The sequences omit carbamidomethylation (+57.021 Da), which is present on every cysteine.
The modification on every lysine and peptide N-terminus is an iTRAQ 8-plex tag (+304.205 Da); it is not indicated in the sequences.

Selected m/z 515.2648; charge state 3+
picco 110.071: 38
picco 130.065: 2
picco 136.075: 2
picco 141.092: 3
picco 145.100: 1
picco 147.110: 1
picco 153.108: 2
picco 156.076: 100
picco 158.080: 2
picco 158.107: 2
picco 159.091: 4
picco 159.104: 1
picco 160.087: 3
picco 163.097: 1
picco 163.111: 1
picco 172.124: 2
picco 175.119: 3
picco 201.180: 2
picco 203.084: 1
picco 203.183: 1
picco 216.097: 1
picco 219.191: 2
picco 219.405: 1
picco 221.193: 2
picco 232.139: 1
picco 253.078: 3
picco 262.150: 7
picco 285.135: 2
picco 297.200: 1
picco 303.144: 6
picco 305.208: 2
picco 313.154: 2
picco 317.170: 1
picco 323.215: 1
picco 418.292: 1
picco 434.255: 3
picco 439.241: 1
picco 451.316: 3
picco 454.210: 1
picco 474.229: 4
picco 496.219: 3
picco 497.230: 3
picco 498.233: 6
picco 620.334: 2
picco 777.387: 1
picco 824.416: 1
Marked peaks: y1 +R at 175.119 | y2 +S at 262.150 | y4 +PD at 474.229 | y7 +GFV at 777.387 | b1 +E at 434.255 | b2 +W at 620.334 | b4 +FG at 824.416 | imm(W) at 159.091
Rank 1: EWFGFVPDSR
Confidence: 90%
Precursor mass error: -3.1 ppm; Bond coverage: 7 of 9; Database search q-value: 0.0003; Protein's organism: Penaeus vannamei; Measured neutral mass: 1542.773 Da; Order not shown by the fragments: F5-V6, P7-D8

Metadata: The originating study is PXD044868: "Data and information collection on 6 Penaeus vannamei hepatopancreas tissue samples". The specimen is from Penaeus vannamei. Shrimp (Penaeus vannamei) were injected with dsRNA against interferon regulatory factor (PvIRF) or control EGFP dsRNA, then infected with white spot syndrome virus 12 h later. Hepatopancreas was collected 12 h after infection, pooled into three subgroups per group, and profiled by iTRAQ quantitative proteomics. Recorded for this sample: material: hepatopancreas; treatment: white spot syndrome virus infection; time: 12 h post infection. Proteolysis: trypsin. Instrument: Q Exactive HF.